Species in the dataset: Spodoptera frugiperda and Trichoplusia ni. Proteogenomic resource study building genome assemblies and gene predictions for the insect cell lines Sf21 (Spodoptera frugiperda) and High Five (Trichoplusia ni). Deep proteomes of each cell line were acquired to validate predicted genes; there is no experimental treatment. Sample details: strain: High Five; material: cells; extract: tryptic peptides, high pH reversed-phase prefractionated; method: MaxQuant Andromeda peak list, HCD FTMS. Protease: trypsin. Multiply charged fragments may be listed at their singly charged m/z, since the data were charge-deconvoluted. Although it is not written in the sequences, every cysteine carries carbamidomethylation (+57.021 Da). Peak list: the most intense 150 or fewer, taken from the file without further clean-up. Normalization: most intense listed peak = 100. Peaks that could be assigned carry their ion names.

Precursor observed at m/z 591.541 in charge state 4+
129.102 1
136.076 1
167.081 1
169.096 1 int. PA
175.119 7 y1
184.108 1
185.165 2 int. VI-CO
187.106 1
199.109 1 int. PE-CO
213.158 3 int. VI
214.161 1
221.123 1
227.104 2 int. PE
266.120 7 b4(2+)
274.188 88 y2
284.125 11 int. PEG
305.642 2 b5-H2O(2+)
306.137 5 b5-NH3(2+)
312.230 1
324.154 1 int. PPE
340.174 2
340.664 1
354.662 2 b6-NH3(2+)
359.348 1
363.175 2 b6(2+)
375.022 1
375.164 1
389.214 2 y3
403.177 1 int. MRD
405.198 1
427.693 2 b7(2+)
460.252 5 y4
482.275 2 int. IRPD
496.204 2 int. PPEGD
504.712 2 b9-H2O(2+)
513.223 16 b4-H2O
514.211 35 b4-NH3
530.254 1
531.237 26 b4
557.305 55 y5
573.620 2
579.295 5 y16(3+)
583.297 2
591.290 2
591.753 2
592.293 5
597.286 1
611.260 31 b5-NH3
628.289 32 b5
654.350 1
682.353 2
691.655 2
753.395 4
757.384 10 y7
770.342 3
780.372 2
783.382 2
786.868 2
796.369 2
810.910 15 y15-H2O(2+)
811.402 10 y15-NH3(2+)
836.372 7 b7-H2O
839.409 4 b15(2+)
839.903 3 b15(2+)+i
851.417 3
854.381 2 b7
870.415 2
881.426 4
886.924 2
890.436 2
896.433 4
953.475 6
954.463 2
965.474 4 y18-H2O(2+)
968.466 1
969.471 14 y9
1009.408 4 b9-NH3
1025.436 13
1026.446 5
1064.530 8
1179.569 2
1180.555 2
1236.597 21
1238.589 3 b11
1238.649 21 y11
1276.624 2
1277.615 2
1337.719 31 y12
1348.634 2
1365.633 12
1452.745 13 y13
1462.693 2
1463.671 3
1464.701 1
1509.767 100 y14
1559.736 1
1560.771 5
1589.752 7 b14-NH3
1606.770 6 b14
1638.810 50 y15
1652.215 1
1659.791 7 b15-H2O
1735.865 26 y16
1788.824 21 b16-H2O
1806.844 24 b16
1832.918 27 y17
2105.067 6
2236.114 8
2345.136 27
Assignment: QMRDPPEGDVIRPDAEPADVR
Confidence in the match: 99%
PTMs: none | Intensity explained: 79% | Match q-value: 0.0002 | Taxon: Trichoplusia ni | Measured neutral mass: 2362.135 Da